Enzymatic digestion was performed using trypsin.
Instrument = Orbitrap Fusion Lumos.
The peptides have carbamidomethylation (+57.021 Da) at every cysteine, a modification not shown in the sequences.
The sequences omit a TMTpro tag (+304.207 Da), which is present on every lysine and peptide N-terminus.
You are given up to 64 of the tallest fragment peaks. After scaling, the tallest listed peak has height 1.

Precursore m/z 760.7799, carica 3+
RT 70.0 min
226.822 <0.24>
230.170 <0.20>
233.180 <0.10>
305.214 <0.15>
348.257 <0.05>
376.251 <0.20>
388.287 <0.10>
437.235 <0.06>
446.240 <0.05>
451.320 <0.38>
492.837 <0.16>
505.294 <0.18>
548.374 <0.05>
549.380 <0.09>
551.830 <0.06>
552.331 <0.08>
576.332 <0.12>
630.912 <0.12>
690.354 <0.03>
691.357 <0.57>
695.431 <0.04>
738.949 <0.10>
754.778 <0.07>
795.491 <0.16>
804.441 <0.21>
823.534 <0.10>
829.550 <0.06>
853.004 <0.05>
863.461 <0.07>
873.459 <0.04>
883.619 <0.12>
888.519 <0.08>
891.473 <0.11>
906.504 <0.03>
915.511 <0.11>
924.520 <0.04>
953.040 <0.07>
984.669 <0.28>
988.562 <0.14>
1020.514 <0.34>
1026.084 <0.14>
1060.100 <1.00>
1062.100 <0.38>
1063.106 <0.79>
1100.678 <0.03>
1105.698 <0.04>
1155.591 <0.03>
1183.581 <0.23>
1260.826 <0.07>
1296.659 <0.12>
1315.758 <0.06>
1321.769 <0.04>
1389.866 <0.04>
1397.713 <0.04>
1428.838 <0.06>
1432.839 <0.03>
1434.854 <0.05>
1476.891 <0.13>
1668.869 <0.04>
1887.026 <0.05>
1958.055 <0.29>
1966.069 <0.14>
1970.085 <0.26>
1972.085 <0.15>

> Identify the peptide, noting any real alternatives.
1) AEADISEYITKK	99%

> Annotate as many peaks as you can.
cleaved tag (305.214), a1 (348.257), b1 (376.251), y1 (451.320), y3(2+) (492.837), b2 (505.294), y4(2+) (549.380), b3 (576.332), y5(2+) (630.912), b4 (691.357), y6(2+) (695.431), y7(2+) (738.949), p-H2O(3+) (754.778), y8(2+) (795.491), b5 (804.441), y9(2+) (853.004), b6-H2O (873.459), y2 (883.619), y10(2+) (888.519), b6 (891.473), b11-H2O(2+) (906.504), b11(2+) (915.511), y11(2+) (953.040), y3 (984.669), b7 (1020.514), a8 (1155.591), b8 (1183.581), y5 (1260.826), b9 (1296.659), y6 (1389.866), b10 (1397.713), y7 (1476.891)

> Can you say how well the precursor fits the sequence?
Calculated m/z 760.7804 implies an error of -0.7 ppm.

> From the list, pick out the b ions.
b1, b2, b3, b4, b5, b6, b7, b8, b9, b10 and b11.

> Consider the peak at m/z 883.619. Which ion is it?
The peak at m/z 883.619 is assigned to y2, which represents the last 2 residues (KK), charge 1+.